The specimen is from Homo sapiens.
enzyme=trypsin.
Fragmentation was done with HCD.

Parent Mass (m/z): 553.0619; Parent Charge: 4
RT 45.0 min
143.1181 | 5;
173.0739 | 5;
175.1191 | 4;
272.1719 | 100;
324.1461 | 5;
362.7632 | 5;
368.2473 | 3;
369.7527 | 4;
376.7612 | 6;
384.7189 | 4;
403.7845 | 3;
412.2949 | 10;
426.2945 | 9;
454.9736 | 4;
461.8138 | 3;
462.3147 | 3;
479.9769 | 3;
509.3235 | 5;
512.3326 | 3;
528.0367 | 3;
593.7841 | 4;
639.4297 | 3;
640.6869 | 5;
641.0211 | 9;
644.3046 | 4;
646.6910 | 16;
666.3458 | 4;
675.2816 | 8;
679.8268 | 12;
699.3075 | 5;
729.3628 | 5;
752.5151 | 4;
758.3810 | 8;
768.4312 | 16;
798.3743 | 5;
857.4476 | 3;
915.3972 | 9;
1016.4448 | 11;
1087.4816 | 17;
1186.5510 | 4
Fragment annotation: {"y1": 175.1191, "y2": 272.1719, "b6-NH3++": 368.2473, "b6++": 376.7612, "b7++": 426.2945, "b8++": 461.8138, "b8++ isotope": 462.3147, "b9++": 512.3326, "y10++": 593.7841, "b5": 639.4297, "y11++": 644.3046, "b17+++": 646.6910, "y12++": 679.8268, "y13++": 729.3628, "b6": 752.5151, "y10": 1186.5510}
Best candidate: RKILQLVATGAVRDWDDPR
Confidence: 0.90
Chemical formula: C97H161N31O28
Calculated monoisotopic mass: 2208.2127 Da
Precursor mass error: +2.6 ppm
Protein: Glutamine--tRNA ligase (QARS1, P47897)
Location: 497-515